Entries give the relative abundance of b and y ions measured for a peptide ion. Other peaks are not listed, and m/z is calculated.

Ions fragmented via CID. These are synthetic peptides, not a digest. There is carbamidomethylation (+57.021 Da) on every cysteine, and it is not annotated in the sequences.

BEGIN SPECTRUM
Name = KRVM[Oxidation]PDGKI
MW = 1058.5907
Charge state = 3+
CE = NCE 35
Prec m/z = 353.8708
m/z 相対強度 帰属
132.102 143 y1+
265.153 95 y5++
317.218 190 y3+
338.670 95 y6++
372.197 238 b6++
388.205 48 y7++
432.245 48 y4+
464.755 999 b8++
466.255 380 y8++
529.298 190 y5+
END SPECTRUM

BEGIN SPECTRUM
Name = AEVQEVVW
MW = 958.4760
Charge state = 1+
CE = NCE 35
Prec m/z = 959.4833
m/z 相対強度 帰属
300.155 30 b3+
428.214 20 b4+
532.277 10 y4+
557.257 70 b5+
656.325 500 b6+
660.335 20 y5+
755.393 999 b7+
759.404 10 y6+
END SPECTRUM

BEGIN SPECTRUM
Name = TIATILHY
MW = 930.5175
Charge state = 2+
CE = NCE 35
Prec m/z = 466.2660
m/z 相対強度 帰属
182.081 70 y1+
215.139 330 b2+
286.176 60 b3+
319.140 30 y2+
375.729 60 b7++
387.224 20 b4+
432.224 70 y3+
500.308 30 b5+
545.308 50 y4+
646.356 110 y5+
717.393 999 y6+
750.451 70 b7+
END SPECTRUM

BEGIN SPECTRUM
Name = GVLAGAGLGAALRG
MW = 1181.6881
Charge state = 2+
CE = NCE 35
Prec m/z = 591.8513
m/z 相対強度 帰属
232.140 70 y2+
270.181 110 b3+
341.218 120 b4+
345.224 150 y3+
398.240 70 b5+
416.262 260 y4+
457.264 110 y11++
469.277 310 b6+
487.299 220 y5+
513.806 230 y12++
526.298 120 b7+
544.320 999 y6+
554.335 719 b13++
563.341 90 y13++
639.382 350 b8+
657.404 230 y7+
696.404 90 b9+
714.426 789 y8+
767.441 140 b10+
785.463 250 y9+
838.478 100 b11+
842.484 749 y10+
913.521 240 y11+
951.562 100 b12+
1026.605 10 y12+
END SPECTRUM

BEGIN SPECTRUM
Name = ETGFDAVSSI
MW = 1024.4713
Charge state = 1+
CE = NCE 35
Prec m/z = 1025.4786
m/z 相対強度 帰属
476.271 26 y5+
550.214 52 b5+
591.298 221 y6+
621.251 117 b6+
720.320 999 b7+
738.367 26 y7+
795.388 104 y8+
807.352 363 b8+
894.384 545 b9+
896.436 26 y9+
END SPECTRUM

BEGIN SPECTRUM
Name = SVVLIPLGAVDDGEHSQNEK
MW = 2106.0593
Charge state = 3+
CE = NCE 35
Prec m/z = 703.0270
m/z 相対強度 帰属
286.176 60 b3+
371.678 20 y6++
399.260 80 b4+
512.344 100 b5+
629.271 10 y11++
664.789 10 y12++
693.300 40 y13++
798.368 999 y15++
854.910 270 y16++
859.441 50 b17++
911.453 290 y17++
916.463 20 b18++
960.987 460 y18++
END SPECTRUM

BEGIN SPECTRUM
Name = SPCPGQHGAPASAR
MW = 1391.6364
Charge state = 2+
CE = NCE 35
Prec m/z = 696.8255
m/z 相対強度 帰属
333.188 20 y3+
345.123 50 b3+
383.701 40 y8++
476.241 90 y10++
499.197 20 b5+
501.278 290 y5+
524.768 749 y11++
572.315 80 y6+
574.251 10 b12++
604.783 999 y12++
627.255 120 b6+
629.337 350 y7+
653.309 90 y13++
764.314 160 b7+
766.395 370 y8+
821.336 40 b8+
892.373 230 b9+
894.454 50 y9+
951.476 40 y10+
989.426 10 b10+
1048.528 569 y11+
1060.463 30 b11+
1208.559 80 y12+
1218.532 50 b13+
END SPECTRUM

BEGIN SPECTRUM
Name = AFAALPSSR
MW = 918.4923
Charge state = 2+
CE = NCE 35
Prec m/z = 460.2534
m/z 相対強度 帰属
219.113 160 b2+
290.150 140 b3+
315.682 10 y6++
351.201 40 y7++
361.187 190 b4+
424.735 10 y8++
446.236 999 y4+
474.271 509 b5+
559.320 220 y5+
630.357 190 y6+
701.394 360 y7+
END SPECTRUM